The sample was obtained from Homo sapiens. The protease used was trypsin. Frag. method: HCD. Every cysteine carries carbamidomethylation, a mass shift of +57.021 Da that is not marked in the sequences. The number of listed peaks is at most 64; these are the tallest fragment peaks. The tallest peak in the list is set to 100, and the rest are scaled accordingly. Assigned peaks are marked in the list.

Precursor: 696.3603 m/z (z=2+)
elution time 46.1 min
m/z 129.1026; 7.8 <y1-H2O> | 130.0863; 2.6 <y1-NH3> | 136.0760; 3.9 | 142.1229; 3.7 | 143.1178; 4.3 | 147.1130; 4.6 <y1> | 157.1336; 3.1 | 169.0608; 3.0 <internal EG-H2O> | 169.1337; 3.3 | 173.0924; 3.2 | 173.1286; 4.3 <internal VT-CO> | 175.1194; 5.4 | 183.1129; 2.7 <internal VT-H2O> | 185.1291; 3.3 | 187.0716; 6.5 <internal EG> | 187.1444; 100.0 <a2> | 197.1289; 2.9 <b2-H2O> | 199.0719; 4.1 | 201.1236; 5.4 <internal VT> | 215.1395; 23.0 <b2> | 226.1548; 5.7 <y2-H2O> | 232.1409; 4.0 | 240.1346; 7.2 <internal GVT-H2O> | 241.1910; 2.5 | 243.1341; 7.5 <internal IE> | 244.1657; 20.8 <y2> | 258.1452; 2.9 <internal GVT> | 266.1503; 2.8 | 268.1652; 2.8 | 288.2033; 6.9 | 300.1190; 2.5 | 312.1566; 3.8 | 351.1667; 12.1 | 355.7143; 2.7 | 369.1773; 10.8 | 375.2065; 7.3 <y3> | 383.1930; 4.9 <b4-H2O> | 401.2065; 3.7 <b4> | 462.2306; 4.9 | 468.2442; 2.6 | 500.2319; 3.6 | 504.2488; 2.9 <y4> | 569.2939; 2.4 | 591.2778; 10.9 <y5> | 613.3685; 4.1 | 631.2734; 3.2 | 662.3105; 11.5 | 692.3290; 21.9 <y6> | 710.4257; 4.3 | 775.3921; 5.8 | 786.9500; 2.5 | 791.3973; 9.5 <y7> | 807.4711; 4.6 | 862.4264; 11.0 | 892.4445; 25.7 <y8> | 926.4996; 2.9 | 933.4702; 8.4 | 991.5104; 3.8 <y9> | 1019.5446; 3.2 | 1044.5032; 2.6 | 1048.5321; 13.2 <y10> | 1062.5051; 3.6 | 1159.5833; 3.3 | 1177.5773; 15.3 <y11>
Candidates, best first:
1. TIEGVTVTSQ[Deamidated]MPK, very high, 99%
Molecular formula: C59H102N14O22S
Precursor error: +3.3 ppm
Bonds covered: 11 of 12
Observed mass: 1390.706 Da